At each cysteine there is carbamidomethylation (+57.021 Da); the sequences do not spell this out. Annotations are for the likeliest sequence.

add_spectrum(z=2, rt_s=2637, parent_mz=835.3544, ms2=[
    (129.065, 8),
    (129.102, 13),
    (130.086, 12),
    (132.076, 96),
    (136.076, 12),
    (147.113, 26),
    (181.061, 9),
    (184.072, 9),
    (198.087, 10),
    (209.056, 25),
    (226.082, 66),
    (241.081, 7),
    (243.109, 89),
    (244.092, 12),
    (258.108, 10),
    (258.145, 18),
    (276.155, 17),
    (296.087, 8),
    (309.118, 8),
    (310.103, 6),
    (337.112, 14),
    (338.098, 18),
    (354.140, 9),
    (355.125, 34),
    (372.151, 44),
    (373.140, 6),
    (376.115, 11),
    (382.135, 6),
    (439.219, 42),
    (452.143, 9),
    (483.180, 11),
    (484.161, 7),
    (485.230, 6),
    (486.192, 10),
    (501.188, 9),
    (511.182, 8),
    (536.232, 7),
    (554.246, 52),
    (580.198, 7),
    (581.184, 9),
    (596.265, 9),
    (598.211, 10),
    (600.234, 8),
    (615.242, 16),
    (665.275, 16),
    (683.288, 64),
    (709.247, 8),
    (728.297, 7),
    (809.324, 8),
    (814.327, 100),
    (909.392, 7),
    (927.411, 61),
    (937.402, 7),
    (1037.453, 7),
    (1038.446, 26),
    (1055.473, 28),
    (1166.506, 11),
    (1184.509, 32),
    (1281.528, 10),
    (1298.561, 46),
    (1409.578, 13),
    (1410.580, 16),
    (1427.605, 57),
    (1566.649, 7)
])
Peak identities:
147.113 y1
276.155 y2
439.219 y3
554.246 y4
683.288 y5
814.327 y6
927.411 y7
1055.473 y8
1184.509 y9
1298.561 y10
1427.605 y11
243.109 b2
372.151 b3
486.192 b4
615.242 b5
129.102 y1-H2O
130.086 y1-NH3
258.145 y2-H2O
536.232 y4-H2O
665.275 y5-H2O
1037.453 y8-H2O
1038.446 y8-NH3
1166.506 y9-H2O
1281.528 y10-NH3
1409.578 y11-H2O
1410.580 y11-NH3
226.082 b2-NH3
354.140 b3-H2O
355.125 b3-NH3
598.211 b5-NH3
244.092 EN internal
258.108 QE internal
376.115 MED internal
136.076 imm(Y)
Putative peptide: NQENEQLMEDYEK (99%)
Molecular formula: C68H104N18O29S
Calculated mass: 1668.6937 Da
Mass error: +0.3 ppm
Bonds covered: 11 of 12
Protein: Alpha-actinin-1 (ACTN1, P12814)
Residues: 269-281
Species: Homo sapiens
Measured neutral mass: 1668.694 Da
Cleavage: one end was not made by the enzyme

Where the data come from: The sample was sourced from Homo sapiens. Experimental condition: material: L-PRF conditioned medium; extract: conditioned medium, 3 kDa ultrafiltration. Digestion of the proteins employed trypsin. Which instrument and fragmentation? LTQ Orbitrap Elite and HCD.